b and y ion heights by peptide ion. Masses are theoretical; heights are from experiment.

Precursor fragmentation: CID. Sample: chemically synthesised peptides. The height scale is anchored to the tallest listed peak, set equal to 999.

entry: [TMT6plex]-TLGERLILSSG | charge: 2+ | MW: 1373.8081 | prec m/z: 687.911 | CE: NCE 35
|peak_mz|abundance|Ion|
|-----|-----|-----|
|331.218|143|b(1)|
|393.737|285|b(5)^2|
|444.302|143|b(2)|
|450.279|143|b(6)^2|
|506.821|428|b(7)^2|
|563.363|714|b(8)^2|
|589.356|999|y(6)|
|606.879|571|b(9)^2|
|630.366|428|b(4)|
|650.395|428|b(10)^2|
|745.457|428|y(7)|
|931.521|285|y(9)|
|1044.605|285|y(10)|

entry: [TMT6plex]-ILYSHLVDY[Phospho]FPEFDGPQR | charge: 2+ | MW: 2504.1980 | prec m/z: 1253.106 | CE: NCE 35
|peak_mz|abundance|Ion|
|-----|-----|-----|
|400.230|20|y(3)|
|456.338|160|b(2)|
|457.252|999|y(4)|
|546.759|10|y(9)^2|
|572.279|40|y(5)|
|619.402|210|b(3)|
|706.434|190|b(4)|
|707.354|60|b(9)^2|
|719.347|190|y(6)|
|775.322|10|y(12)^2|
|780.889|20|b(10)^2|
|829.415|30|b(11)^2|
|831.864|20|y(13)^2|
|843.493|320|b(5)|
|848.390|30|y(7)|
|893.936|20|b(12)^2|
|900.393|20|y(14)^2|
|943.909|30|y(15)^2|
|945.442|509|y(8)|
|956.577|460|b(6)|
|1024.984|50|b(14)^2|
|1025.441|50|y(16)^2|
|1053.495|20|b(15)^2|
|1055.645|410|b(7)|
|1081.983|170|y(17)^2|
|1092.511|250|y(9)|
|1102.021|30|b(16)^2|
|1166.050|50|b(17)^2|
|1170.672|999|b(8)|
|1335.541|739|y(10)|
|1413.702|170|b(9)|
|1450.568|310|y(11)|
|1549.636|260|y(12)|
|1560.770|390|b(10)|
|1657.823|20|b(11)|
|1662.720|160|y(13)|
|1786.865|130|b(12)|
|1799.779|110|y(14)|
|1886.811|110|y(15)|
|1933.934|70|b(13)|

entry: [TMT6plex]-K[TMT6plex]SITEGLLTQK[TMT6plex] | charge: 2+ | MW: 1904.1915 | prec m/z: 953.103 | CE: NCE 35
|peak_mz|abundance|Ion|
|-----|-----|-----|
|376.276|260|y(1)|
|504.334|250|y(2)|
|509.311|30|y(7)^2|
|537.832|60|b(6)^2|
|559.835|110|y(8)^2|
|587.428|470|b(1)|
|594.374|100|b(7)^2|
|605.382|450|y(3)|
|650.916|110|b(8)^2|
|674.460|210|b(2)|
|701.440|60|b(9)^2|
|718.466|270|y(4)|
|765.469|60|b(10)^2|
|787.544|230|b(3)|
|831.550|80|y(5)|
|888.592|999|b(4)|
|1017.634|809|b(5)|
|1074.656|200|b(6)|
|1118.662|400|y(8)|
|1187.740|390|b(7)|
|1231.746|200|y(9)|
|1300.824|500|b(8)|
|1318.778|589|y(10)|
|1401.872|180|b(9)|
|1529.930|250|b(10)|

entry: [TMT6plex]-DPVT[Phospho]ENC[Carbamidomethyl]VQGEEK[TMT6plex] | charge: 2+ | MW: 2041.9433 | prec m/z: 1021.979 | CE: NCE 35
|peak_mz|abundance|Ion|
|-----|-----|-----|
|345.197|579|b(1)|
|376.276|100|y(1)|
|442.250|20|b(2)|
|505.318|130|y(2)|
|541.318|130|b(3)|
|634.361|20|y(3)|
|691.382|180|y(4)|
|722.332|20|b(4)|
|801.358|410|y(11)^2|
|819.441|100|y(5)|
|849.884|90|y(12)^2|
|851.375|80|b(5)|
|918.509|70|y(6)|
|965.418|999|b(6)|
|1078.540|90|y(7)|
|1125.448|10|b(7)|
|1192.583|230|y(8)|
|1224.517|50|b(8)|
|1321.625|350|y(9)|
|1352.575|50|b(9)|
|1502.640|30|y(10)|
|1538.640|30|b(11)|
|1601.708|400|y(11)|
|1667.682|30|b(12)|
|1698.761|250|y(12)|

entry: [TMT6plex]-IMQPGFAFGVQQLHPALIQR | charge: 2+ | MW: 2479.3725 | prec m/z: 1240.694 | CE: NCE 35
|peak_mz|abundance|Ion|
|-----|-----|-----|
|416.262|30|y(3)|
|474.295|260|b(2)|
|529.346|70|y(4)|
|600.383|50|y(5)|
|602.353|529|b(3)|
|680.396|50|y(12)^2|
|697.436|789|y(6)|
|699.406|50|b(4)|
|753.931|10|y(13)^2|
|756.428|80|b(5)|
|789.449|40|y(14)^2|
|834.494|440|y(7)|
|891.494|50|y(16)^2|
|892.479|70|b(14)^2|
|903.496|220|b(6)|
|940.021|230|y(17)^2|
|941.006|40|b(15)^2|
|947.578|130|y(8)|
|974.533|270|b(7)|
|976.524|80|b(16)^2|
|1004.050|30|y(18)^2|
|1033.066|50|b(17)^2|
|1069.570|110|y(19)^2|
|1075.637|100|y(9)|
|1089.608|80|b(18)^2|
|1121.602|270|b(8)|
|1153.638|140|b(19)^2|
|1178.623|130|b(9)|
|1203.696|360|y(10)|
|1277.691|190|b(10)|
|1302.764|90|y(11)|
|1359.786|340|y(12)|
|1405.750|130|b(11)|
|1506.854|370|y(13)|
|1533.809|130|b(12)|
|1577.891|250|y(14)|
|1646.893|290|b(13)|
|1724.959|70|y(15)|
|1781.981|110|y(16)|
|1783.952|599|b(14)|
|1879.034|999|y(17)|
|1881.004|70|b(15)|
|1952.041|20|b(16)|

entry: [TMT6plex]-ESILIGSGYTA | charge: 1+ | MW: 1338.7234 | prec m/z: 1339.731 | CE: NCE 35
|peak_mz|abundance|Ion|
|-----|-----|-----|
|446.245|190|b(2)|
|555.241|10|y(6)|
|559.329|420|b(3)|
|668.325|20|y(7)|
|672.413|899|b(4)|
|781.409|20|y(8)|
|785.497|999|b(5)|
|842.518|310|b(6)|
|929.551|300|b(7)|
|986.572|300|b(8)|
|1149.635|799|b(9)|
|1250.683|589|b(10)|

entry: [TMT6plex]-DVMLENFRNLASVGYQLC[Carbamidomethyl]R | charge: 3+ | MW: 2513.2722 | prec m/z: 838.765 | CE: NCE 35
|peak_mz|abundance|Ion|
|-----|-----|-----|
|335.150|25|y(2)|
|345.197|250|b(1)|
|444.266|187|b(2)|
|448.234|50|y(3)|
|575.306|312|b(3)|
|576.292|125|y(4)|
|617.826|162|b(8)^2|
|674.848|225|b(9)^2|
|688.390|312|b(4)|
|718.875|75|y(12)^2|
|731.390|187|b(10)^2|
|739.356|100|y(5)|
|766.908|225|b(11)^2|
|792.409|150|y(13)^2|
|796.377|475|y(6)|
|810.424|287|b(12)^2|
|817.433|462|b(5)|
|849.431|500|y(14)^2|
|859.958|112|b(13)^2|
|888.469|300|b(14)^2|
|895.445|162|y(7)|
|913.952|100|y(15)^2|
|931.476|262|b(6)|
|970.001|387|b(15)^2|
|982.477|400|y(8)|
|1034.030|687|b(16)^2|
|1036.014|512|y(17)^2|
|1053.515|412|y(9)|
|1078.544|150|b(7)|
|1085.548|999|y(18)^2|
|1090.572|250|b(17)^2|
|1166.599|187|y(10)|
|1170.588|312|b(18)^2|
|1234.645|12|b(8)|
|1280.642|262|y(11)|
|1532.809|25|b(11)|
|1718.910|12|b(13)|

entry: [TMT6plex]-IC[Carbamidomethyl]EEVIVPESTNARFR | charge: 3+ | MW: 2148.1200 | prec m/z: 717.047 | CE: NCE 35
|peak_mz|abundance|Ion|
|-----|-----|-----|
|275.166|20|y(4)^2|
|322.187|60|y(2)|
|332.188|20|y(5)^2|
|343.254|140|b(1)|
|382.712|20|y(6)^2|
|426.228|659|y(7)^2|
|478.288|20|y(3)|
|490.749|20|y(8)^2|
|503.285|100|b(2)|
|539.275|490|y(9)^2|
|549.326|30|y(4)|
|588.810|210|y(10)^2|
|632.328|190|b(3)|
|645.352|90|y(11)^2|
|663.369|30|y(5)|
|694.886|440|y(12)^2|
|759.407|220|y(13)^2|
|761.370|689|b(4)|
|764.416|40|y(6)|
|823.928|110|y(14)^2|
|851.448|120|y(7)|
|860.439|999|b(5)|
|903.944|270|y(15)^2|
|914.477|230|b(14)^2|
|973.523|839|b(6)|
|980.491|40|y(8)|
|988.011|240|b(15)^2|
|1072.591|460|b(7)|
|1077.544|559|y(9)|
|1176.612|50|y(10)|
|1289.696|20|y(11)|
|1298.686|60|b(9)|

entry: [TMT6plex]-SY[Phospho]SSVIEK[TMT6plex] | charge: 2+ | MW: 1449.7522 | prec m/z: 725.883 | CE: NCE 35
|peak_mz|abundance|Ion|
|-----|-----|-----|
|317.202|60|b(1)|
|359.239|10|y(4)^2|
|376.276|470|y(1)|
|505.318|400|y(2)|
|560.232|30|b(2)|
|567.786|20|y(7)^2|
|618.402|390|y(3)|
|647.264|260|b(3)|
|717.471|999|y(4)|
|734.296|30|b(4)|
|804.503|120|y(5)|
|833.364|130|b(5)|
|891.535|120|y(6)|
|946.448|310|b(6)|
|1075.491|370|b(7)|
|1134.565|50|y(7)|

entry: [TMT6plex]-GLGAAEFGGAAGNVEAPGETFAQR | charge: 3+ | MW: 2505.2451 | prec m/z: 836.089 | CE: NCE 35
|peak_mz|abundance|Ion|
|-----|-----|-----|
|374.215|60|y(3)|
|376.190|40|y(6)^2|
|400.276|40|b(2)|
|453.227|100|y(8)^2|
|457.297|20|b(3)|
|488.746|60|y(9)^2|
|521.283|60|y(4)|
|528.334|80|b(4)|
|599.371|60|b(5)|
|622.331|160|y(5)|
|659.823|40|y(12)^2|
|688.334|80|y(13)^2|
|723.852|60|y(14)^2|
|728.414|220|b(6)|
|751.373|60|y(6)|
|759.371|60|y(15)^2|
|787.882|80|y(16)^2|
|808.395|120|y(7)|
|816.392|220|y(17)^2|
|875.482|140|b(7)|
|889.926|40|y(18)^2|
|905.448|999|y(8)|
|932.504|60|b(8)|
|976.485|420|y(9)|
|989.525|60|b(9)|
|1025.485|20|y(21)^2|
|1060.562|180|b(10)|
|1105.527|460|y(10)|
|1131.600|220|b(11)|
|1188.621|80|b(12)|
|1204.596|40|y(11)|
|1302.664|40|b(13)|
|1375.660|20|y(13)|
|1401.732|20|b(14)|
|1517.734|40|y(15)|
|1530.775|40|b(15)|
|1601.812|60|b(16)|

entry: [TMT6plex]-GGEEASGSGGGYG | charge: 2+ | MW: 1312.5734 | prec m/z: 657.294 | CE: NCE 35
|peak_mz|abundance|Ion|
|-----|-----|-----|
|239.103|118|y(2)|
|296.124|59|y(3)|
|353.146|59|y(4)|
|410.167|147|y(5)|
|473.256|118|b(3)|
|497.199|88|y(6)|
|554.221|235|y(7)|
|602.298|470|b(4)|
|641.253|999|y(8)|
|673.335|676|b(5)|
|712.290|118|y(9)|
|760.367|529|b(6)|
|817.389|352|b(7)|
|841.332|176|y(10)|
|904.421|470|b(8)|
|961.442|176|b(9)|
|1018.464|176|b(10)|
|1075.485|911|b(11)|

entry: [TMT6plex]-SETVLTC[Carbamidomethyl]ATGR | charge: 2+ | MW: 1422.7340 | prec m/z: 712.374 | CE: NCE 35
|peak_mz|abundance|Ion|
|-----|-----|-----|
|232.140|48|y(2)|
|317.202|258|b(1)|
|333.188|113|y(3)|
|404.225|97|y(4)|
|446.245|628|b(2)|
|547.292|660|b(3)|
|564.256|193|y(5)|
|646.361|999|b(4)|
|665.304|467|y(6)|
|759.445|806|b(5)|
|778.388|644|y(7)|
|860.493|435|b(6)|
|877.456|451|y(8)|
|978.504|886|y(9)|
|1020.523|177|b(7)|
|1091.560|226|b(8)|
|1107.546|322|y(10)|
|1192.608|129|b(9)|
|1249.630|226|b(10)|